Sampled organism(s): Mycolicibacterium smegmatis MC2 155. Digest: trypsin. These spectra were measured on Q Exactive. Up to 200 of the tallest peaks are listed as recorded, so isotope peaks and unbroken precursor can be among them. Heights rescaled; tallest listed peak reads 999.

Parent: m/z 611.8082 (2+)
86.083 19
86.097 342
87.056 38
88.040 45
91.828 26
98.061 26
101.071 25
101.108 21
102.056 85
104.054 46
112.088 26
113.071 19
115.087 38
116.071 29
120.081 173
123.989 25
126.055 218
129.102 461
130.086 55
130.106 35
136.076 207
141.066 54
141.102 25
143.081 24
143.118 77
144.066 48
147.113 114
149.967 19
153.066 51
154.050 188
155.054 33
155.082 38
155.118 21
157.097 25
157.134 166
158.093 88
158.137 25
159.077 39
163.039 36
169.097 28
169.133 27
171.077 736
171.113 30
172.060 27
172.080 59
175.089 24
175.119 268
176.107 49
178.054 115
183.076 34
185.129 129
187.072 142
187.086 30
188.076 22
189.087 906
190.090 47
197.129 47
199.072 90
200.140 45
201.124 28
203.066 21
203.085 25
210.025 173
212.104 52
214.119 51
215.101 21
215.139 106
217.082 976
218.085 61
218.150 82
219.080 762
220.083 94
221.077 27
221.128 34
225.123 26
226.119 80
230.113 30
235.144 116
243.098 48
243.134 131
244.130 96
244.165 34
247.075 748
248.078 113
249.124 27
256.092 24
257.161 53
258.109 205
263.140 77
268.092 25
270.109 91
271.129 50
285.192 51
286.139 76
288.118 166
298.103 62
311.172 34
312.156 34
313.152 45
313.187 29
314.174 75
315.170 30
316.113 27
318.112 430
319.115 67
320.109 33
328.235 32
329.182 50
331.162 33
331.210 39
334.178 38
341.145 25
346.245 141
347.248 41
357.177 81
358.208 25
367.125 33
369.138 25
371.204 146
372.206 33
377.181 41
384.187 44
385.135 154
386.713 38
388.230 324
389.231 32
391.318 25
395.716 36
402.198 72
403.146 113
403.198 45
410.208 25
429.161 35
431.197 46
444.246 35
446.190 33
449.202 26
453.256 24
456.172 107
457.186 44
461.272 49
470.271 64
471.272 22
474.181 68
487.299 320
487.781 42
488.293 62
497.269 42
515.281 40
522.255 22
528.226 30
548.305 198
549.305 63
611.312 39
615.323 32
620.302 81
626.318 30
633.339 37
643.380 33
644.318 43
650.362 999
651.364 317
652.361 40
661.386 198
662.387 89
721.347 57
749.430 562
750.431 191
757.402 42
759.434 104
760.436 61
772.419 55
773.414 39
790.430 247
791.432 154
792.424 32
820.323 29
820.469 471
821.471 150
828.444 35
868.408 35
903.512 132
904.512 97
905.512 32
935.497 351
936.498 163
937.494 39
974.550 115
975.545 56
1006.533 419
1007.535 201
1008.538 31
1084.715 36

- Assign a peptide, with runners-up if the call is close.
  SEADAVYVGGVR
Est. probability: 99%

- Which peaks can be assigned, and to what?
  650.362 -> y(6) | 217.082 -> b(2) | 189.087 -> a(2) | 749.430 -> y(7) | 820.469 -> y(8) | 129.102 -> int(VG-28) | 1006.533 -> y(10) | 935.497 -> y(9) | 388.230 -> y(4) | 487.299 -> y(5) | 651.364 -> y(6) 13C | 175.119 -> y(1) | 136.076 -> immonium Y | 258.109 -> int(ADA) | 1007.535 -> y(10) 13C | 750.431 -> y(7) 13C | 288.118 -> b(3) | 936.498 -> y(9) 13C | 385.135 -> b(4)-18 | 821.471 -> y(8) 13C | 371.204 -> y(4)-17 | 187.072 -> int(AD) | 235.144 -> int(VY-28) | 403.146 -> b(4) | 456.172 -> b(5)-18 | 270.109 -> b(3)-18 | 199.072 -> b(2)-18 | 158.093 -> y(1)-17 | 102.056 -> immonium E | 357.177 -> int(ADAV) | 263.140 -> int(VY) | 143.118 -> int(AV-28) | 286.139 -> int(DAV) | 474.181 -> b(5) | 470.271 -> y(5)-17 | 298.103 -> int(EAD-18) | 218.085 -> b(2) 13C | 257.161 -> y(2)-17 | 214.119 -> int(VGG) | 190.090 -> a(2) 13C | 88.040 -> immonium D | 377.181 -> int(YVGG) | 331.210 -> y(3) | 937.494 -> y(9) 13C2 | 159.077 -> int(AD-28) | 334.178 -> int(AVY) | 633.339 -> y(6)-17 | 130.106 -> int(VG-28) 13C | 446.190 -> a(5) | 372.206 -> y(4)-17 13C | 389.231 -> y(4) 13C | 1008.538 -> y(10) 13C2 | 171.113 -> int(AV) | 313.187 -> int(VGGV) | 316.113 -> int(EAD) | 449.202 -> int(DAVY) | 112.088 -> immonium R-17 | 157.097 -> int(VG) | 471.272 -> y(5)-17 13C | 188.076 -> int(AD) 13C

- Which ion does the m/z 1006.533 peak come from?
  m/z 1006.533 represents y(10), namely the last 10 residues (ADAVYVGGVR), charge 1+.

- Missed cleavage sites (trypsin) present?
  No site was missed.